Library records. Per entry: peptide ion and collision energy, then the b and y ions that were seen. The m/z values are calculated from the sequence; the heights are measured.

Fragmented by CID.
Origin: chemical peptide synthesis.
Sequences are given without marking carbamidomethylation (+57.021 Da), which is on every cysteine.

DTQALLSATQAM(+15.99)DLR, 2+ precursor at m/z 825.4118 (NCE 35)
Mz:1008.478, relInt:100, id:y9+
Mz:850.409, relInt:74, id:y7+
Mz:621.302, relInt:53, id:y5+
Mz:642.346, relInt:46, id:b6+
Mz:921.446, relInt:44, id:y8+
Mz:1121.562, relInt:44, id:y10+
Mz:749.361, relInt:35, id:y6+
Mz:729.378, relInt:24, id:b7+
Mz:550.265, relInt:24, id:y4+
Mz:529.262, relInt:24, id:b5+
Mz:901.463, relInt:24, id:b9+
Mz:1100.558, relInt:19, id:b11+
Mz:800.415, relInt:19, id:b8+
Mz:1247.594, relInt:16, id:b12+
Mz:403.230, relInt:15, id:y3+
Mz:1475.705, relInt:14, id:b14+
Mz:1029.521, relInt:14, id:b10+
Mz:416.178, relInt:13, id:b4+
Mz:288.203, relInt:11, id:y2+
Mz:1234.646, relInt:9, id:y11+
Mz:1362.621, relInt:5, id:b13+
Mz:1305.683, relInt:4, id:y12+
Mz:767.898, relInt:3, id:y14++
Mz:345.140, relInt:3, id:b3+
Mz:717.375, relInt:3, id:y13++
Mz:617.827, relInt:1, id:y11++
Mz:653.345, relInt:1, id:y12++
Mz:425.708, relInt:1, id:y7++
Mz:561.285, relInt:1, id:y10++
Mz:504.743, relInt:1, id:y9++
Mz:461.227, relInt:1, id:y8++

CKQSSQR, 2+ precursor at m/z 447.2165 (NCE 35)
Mz:605.300, relInt:100, id:y5+
Mz:477.242, relInt:50, id:y4+
Mz:417.191, relInt:24, id:b3+
Mz:289.133, relInt:21, id:b2+
Mz:390.210, relInt:19, id:y3+
Mz:367.201, relInt:14, id:y6++
Mz:303.154, relInt:10, id:y5++
Mz:303.178, relInt:10, id:y2+
Mz:175.119, relInt:10, id:y1+
Mz:504.223, relInt:5, id:b4+
Mz:719.314, relInt:4, id:b6+
Mz:591.255, relInt:3, id:b5+
Mz:360.161, relInt:2, id:b6++
Mz:252.615, relInt:1, id:b4++
Mz:296.131, relInt:1, id:b5++
Mz:733.395, relInt:1, id:y6+
Mz:239.124, relInt:1, id:y4++

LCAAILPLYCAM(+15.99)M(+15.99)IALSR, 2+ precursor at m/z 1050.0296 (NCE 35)
Mz:1457.695, relInt:100, id:y12+
Mz:1570.779, relInt:23, id:y13+
Mz:642.364, relInt:23, id:b6+
Mz:529.280, relInt:21, id:b5+
Mz:1247.558, relInt:10, id:y10+
Mz:1084.495, relInt:10, id:y9+
Mz:1015.565, relInt:8, id:b9+
Mz:1393.668, relInt:7, id:b12+
Mz:416.196, relInt:7, id:b4+
Mz:785.893, relInt:6, id:y13++
Mz:853.427, relInt:5, id:y7+
Mz:446.272, relInt:5, id:y4+
Mz:375.235, relInt:4, id:y3+
Mz:1653.787, relInt:4, id:b14+
Mz:1837.908, relInt:4, id:b16+
Mz:852.501, relInt:4, id:b8+
Mz:924.464, relInt:4, id:y8+
Mz:729.351, relInt:4, id:y12++
Mz:1683.863, relInt:3, id:y14+
Mz:1724.824, relInt:3, id:b15+
Mz:913.472, relInt:3, id:y16++
Mz:1246.632, relInt:3, id:b11+
Mz:1175.595, relInt:3, id:b10+
Mz:739.417, relInt:2, id:b7+
Mz:559.356, relInt:2, id:y5+
Mz:706.392, relInt:2, id:y6+
Mz:345.159, relInt:2, id:b3+
Mz:1540.703, relInt:1, id:b13+
Mz:1360.642, relInt:1, id:y11+
Mz:1924.940, relInt:1, id:b17+
Mz:1754.900, relInt:1, id:y15+
Mz:624.283, relInt:1, id:y10++
Mz:1825.937, relInt:1, id:y16+
Mz:877.954, relInt:1, id:y15++
Mz:993.488, relInt:1, id:y17++
Mz:842.435, relInt:1, id:y14++
Mz:1985.968, relInt:1, id:y17+

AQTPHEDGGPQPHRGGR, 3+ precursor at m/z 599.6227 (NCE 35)
Mz:748.859, relInt:100, id:y14++
Mz:799.383, relInt:46, id:y15++
Mz:509.768, relInt:31, id:y10++
Mz:582.322, relInt:8, id:y5+
Mz:700.332, relInt:8, id:y13++
Mz:567.282, relInt:8, id:y11++
Mz:779.332, relInt:8, id:b7+
Mz:631.803, relInt:6, id:y12++
Mz:200.103, relInt:5, id:b2+
Mz:301.151, relInt:4, id:b3+
Mz:1018.529, relInt:2, id:y10+
Mz:340.191, relInt:2, id:y6++
Mz:664.305, relInt:1, id:b6+
Mz:535.262, relInt:1, id:b5+
Mz:481.257, relInt:1, id:y9++
Mz:679.375, relInt:1, id:y6+
Mz:452.747, relInt:1, id:y8++
Mz:445.263, relInt:1, id:y4+
Mz:811.875, relInt:1, id:b16++
Mz:398.203, relInt:1, id:b4+
Mz:223.135, relInt:1, id:y4++
Mz:447.191, relInt:1, id:b9++
Mz:289.162, relInt:1, id:y3+
Mz:608.273, relInt:1, id:b12++
Mz:754.853, relInt:1, id:b14++
Mz:404.220, relInt:1, id:y7++
Mz:836.353, relInt:1, id:b8+
Mz:893.375, relInt:1, id:b9+
Mz:175.119, relInt:1, id:y1+
Mz:1133.556, relInt:1, id:y11+
Mz:1118.486, relInt:1, id:b11+
Mz:676.803, relInt:1, id:b13++
Mz:990.428, relInt:1, id:b10+
Mz:232.140, relInt:1, id:y2+

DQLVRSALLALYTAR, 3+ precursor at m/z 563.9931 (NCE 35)
Mz:510.267, relInt:100, id:y4+
Mz:534.314, relInt:81, id:b10++
Mz:590.856, relInt:72, id:b11++
Mz:498.795, relInt:63, id:b9++
Mz:623.351, relInt:52, id:y5+
Mz:722.912, relInt:43, id:b13++
Mz:672.388, relInt:43, id:b12++
Mz:694.388, relInt:33, id:y6+
Mz:347.204, relInt:28, id:y3+
Mz:723.943, relInt:19, id:y13++
Mz:246.156, relInt:14, id:y2+
Mz:442.253, relInt:11, id:b8++
Mz:1067.621, relInt:11, id:b10+
Mz:883.500, relInt:9, id:b8+
Mz:807.472, relInt:8, id:y7+
Mz:404.240, relInt:7, id:y7++
Mz:667.401, relInt:7, id:y12++
Mz:758.430, relInt:7, id:b14++
Mz:385.711, relInt:6, id:b7++
Mz:996.584, relInt:5, id:b9+
Mz:460.782, relInt:5, id:y8++
Mz:770.416, relInt:4, id:b7+
Mz:456.245, relInt:3, id:b4+
Mz:244.093, relInt:3, id:b2+
Mz:612.346, relInt:3, id:b5+
Mz:175.119, relInt:3, id:y1+
Mz:617.867, relInt:3, id:y11++
Mz:920.556, relInt:3, id:y8+
Mz:312.179, relInt:3, id:y5++
Mz:787.972, relInt:2, id:y14++
Mz:357.177, relInt:1, id:b3+
Mz:350.193, relInt:1, id:b6++
Mz:496.300, relInt:1, id:y9++
Mz:699.378, relInt:1, id:b6+
Mz:255.637, relInt:1, id:y4++
Mz:1180.705, relInt:1, id:b11+
Mz:306.677, relInt:1, id:b5++
Mz:1078.625, relInt:1, id:y10+
Mz:174.106, relInt:1, id:y3++
Mz:991.594, relInt:1, id:y9+